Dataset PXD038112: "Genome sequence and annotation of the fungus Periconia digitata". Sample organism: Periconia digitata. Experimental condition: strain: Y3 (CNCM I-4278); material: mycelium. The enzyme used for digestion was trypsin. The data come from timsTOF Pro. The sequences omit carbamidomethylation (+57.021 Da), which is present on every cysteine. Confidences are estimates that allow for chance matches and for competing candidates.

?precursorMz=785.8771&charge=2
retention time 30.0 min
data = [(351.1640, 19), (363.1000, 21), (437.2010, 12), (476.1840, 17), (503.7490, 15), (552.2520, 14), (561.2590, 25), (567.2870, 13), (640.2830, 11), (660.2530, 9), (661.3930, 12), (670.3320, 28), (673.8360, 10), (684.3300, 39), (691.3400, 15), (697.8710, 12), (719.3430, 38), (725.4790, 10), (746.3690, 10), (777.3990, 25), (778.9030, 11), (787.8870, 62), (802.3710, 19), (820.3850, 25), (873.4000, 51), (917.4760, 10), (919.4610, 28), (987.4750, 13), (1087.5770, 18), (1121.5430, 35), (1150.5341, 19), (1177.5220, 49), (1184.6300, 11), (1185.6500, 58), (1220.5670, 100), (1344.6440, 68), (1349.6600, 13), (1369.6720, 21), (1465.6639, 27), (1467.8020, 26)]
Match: NHGIPEATVSDVFAN
Probability correct: 99%
Theoretical neutral mass: 1569.7423 Da | Precursor mass error: -1.7 ppm | Explained intensity: 33% | Backbone bonds with an ion: 7 of 14 | Species: Periconia digitata | Observed mass: 1569.740 Da
Fragment assignments:
ion	m/z
y3	351.1640
b7	719.3430
b8	820.3850
b9	919.4610
b10++	503.7490
b11++	561.2590
b12	1220.5670
b13++	684.3300
b8-H2O	802.3710
b11-H2O++	552.2520
b13-H2O	1349.6600